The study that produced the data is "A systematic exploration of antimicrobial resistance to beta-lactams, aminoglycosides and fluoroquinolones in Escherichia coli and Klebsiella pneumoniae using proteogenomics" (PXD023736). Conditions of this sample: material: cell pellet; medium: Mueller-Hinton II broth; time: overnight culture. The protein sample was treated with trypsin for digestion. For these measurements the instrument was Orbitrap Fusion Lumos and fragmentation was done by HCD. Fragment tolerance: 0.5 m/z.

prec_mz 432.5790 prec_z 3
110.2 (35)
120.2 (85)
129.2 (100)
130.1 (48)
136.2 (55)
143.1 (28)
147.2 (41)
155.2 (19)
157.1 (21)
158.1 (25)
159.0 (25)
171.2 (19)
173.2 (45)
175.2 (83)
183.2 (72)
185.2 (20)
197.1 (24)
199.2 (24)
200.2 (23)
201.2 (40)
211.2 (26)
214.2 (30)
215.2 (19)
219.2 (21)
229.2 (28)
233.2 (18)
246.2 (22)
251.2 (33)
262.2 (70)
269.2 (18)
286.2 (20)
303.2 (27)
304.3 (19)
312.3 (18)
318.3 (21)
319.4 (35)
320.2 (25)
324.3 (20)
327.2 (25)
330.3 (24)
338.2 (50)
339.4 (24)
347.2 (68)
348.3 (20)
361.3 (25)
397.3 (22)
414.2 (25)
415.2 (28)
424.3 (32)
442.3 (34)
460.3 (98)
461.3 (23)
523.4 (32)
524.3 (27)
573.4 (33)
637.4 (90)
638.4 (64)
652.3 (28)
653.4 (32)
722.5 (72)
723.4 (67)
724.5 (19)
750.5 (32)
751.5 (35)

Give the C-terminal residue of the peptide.
It is arginine (R).

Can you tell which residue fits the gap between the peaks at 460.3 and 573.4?
A gap of 113.1 fits leucine or isoleucine (L/I), residue mass 113.1.

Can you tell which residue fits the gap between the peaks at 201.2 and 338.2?
It works out to 137.0, which fits histidine (H) (residue mass 137.1).

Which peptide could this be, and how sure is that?
1. SLHWQALLTAR | 0.99

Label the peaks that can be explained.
{"imm(H)": 110.2, "imm(W)": 159.0, "a2": 173.2, "y1": 175.2, "b2-H2O": 183.2, "b2": 201.2, "y2-NH3": 229.2, "y2": 246.2, "b3": 338.2, "y3": 347.2, "y4": 460.3, "y4 M+1": 461.3, "y5": 573.4, "b5": 652.3}

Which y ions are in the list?
y1, y2, y3, y4 and y5.